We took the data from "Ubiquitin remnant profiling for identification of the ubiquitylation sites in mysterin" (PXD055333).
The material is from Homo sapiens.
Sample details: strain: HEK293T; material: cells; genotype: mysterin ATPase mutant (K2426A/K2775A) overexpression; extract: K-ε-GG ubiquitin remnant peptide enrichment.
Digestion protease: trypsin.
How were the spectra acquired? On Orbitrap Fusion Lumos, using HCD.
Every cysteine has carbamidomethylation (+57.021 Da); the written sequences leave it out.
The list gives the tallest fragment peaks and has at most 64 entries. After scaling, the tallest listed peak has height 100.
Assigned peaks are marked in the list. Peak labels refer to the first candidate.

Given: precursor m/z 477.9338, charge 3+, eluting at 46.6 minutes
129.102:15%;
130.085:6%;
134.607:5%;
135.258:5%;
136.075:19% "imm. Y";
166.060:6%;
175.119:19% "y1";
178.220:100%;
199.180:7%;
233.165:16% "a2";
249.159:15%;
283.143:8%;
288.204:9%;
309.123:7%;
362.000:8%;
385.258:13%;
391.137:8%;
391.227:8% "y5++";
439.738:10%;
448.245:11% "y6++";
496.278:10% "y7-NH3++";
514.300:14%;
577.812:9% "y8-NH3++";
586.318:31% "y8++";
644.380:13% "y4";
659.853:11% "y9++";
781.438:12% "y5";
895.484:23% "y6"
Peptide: IFYINHNIK(gg)R
Confidence in the match: confident, 99%
Also possible: -
Modifications: a diglycine remnant of ubiquitin on K9
Formula: C66H102N20O16
Monoisotopic mass: 1430.7783 Da
Bonds covered: 6 of 9
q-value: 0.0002
Protein's organism: Homo sapiens
Observed mass: 1430.780 Da